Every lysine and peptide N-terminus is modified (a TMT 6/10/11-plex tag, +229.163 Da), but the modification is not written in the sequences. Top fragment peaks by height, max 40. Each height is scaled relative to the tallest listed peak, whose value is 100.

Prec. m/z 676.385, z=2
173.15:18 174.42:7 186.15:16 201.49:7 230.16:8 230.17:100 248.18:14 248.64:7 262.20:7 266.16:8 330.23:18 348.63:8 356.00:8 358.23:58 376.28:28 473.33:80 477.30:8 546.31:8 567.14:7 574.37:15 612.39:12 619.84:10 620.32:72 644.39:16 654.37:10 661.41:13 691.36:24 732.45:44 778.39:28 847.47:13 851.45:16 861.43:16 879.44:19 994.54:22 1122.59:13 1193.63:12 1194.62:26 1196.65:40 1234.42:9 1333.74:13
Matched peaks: 376.28: y1; 473.33: y2; 574.37: y3; 661.41: y4; 732.45: y5; 847.47: y6; 994.54: y7; 358.23: b1; 620.32: b3; 691.36: b4; 778.39: b5; 879.44: b6; 644.39: y4-NH3; 861.43: b6-H2O; 330.23: a1; 477.30: a2; 851.45: a6; 230.17: whole tag
Putative peptide: QFDASTPK - almost certain, 99%
Molecular formula: C55[13C]8H100N12[15N]2O18
Calculated mass: 1350.7549 Da
Matched intensity: 69%
Bond coverage: 7 of 7
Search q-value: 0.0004
Organism: Canis lupus
Measured neutral mass: 1350.755 Da

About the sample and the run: Sample origin: Canis lupus familiaris. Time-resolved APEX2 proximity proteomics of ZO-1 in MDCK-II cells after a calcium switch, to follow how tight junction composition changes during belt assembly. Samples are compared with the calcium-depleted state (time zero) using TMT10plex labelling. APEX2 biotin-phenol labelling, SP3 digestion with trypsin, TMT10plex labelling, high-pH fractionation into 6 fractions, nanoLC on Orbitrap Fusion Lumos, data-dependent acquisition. Conditions of this sample: strain: MDCK-II. The proteins were cleaved with trypsin. Acquisition was done on Orbitrap Fusion Lumos.